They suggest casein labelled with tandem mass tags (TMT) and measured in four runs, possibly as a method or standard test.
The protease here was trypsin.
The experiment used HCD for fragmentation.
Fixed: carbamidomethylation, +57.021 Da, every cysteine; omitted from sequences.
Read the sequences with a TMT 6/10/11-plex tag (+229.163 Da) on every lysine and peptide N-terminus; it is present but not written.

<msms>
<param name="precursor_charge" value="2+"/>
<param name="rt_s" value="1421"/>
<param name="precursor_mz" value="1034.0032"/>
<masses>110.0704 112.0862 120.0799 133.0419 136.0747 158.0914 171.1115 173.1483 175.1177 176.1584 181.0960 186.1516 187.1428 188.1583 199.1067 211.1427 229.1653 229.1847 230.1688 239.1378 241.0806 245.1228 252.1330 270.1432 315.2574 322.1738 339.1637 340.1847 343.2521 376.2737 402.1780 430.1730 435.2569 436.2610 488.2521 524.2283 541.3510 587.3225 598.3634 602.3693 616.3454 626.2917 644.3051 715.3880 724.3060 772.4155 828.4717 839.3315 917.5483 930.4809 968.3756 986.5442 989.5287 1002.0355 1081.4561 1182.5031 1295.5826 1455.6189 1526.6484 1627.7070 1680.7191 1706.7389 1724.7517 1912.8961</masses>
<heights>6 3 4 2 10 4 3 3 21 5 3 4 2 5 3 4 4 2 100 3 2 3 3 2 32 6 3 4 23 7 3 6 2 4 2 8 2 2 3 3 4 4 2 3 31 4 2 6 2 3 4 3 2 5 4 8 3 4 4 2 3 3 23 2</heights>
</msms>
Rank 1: IPTACITIEDAEMMSR, probability 99%
PTMs: only the fixed ones
Precursor error: -6.3 ppm
Intensity explained: 73%
Bond coverage: 12 of 15
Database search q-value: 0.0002
Neutral mass: 2065.992 Da
Residues the ladder does not order: A11-E12, M13-S15
Peak labels: 230.1688 [cleaved tag], 315.2574 [a(1)], 724.3060 [y(6)], 1724.7517 [y(15)], 343.2521 [b(1)], 175.1177 [y(1)], 524.2283 [y(4)], 1182.5031 [y(10)], 839.3315 [y(7)], 430.1730 [int. PTAC], 772.4155 [b(5)], 1526.6484 [y(13)], 1081.4561 [y(9)], 1455.6189 [y(12)], 968.3756 [y(8)], 158.0914 [y(1)-NH3], 252.1330 [int. PTA-H2O], 1295.5826 [y(11)], 171.1115 [int. PT-CO], 199.1067 [int. PT], 181.0960 [int. PT-H2O], 245.1228 [y(2)-NH3], 112.0862 [imm(R-NH3)], 1706.7389 [y(15)-H2O], 986.5442 [b(7)], 133.0419 [imm(C(cam))], 488.2521 [int. CITI], 644.3051 [int. PTACIT], 270.1432 [int. PTA], 1627.7070 [y(14)], 541.3510 [b(3)]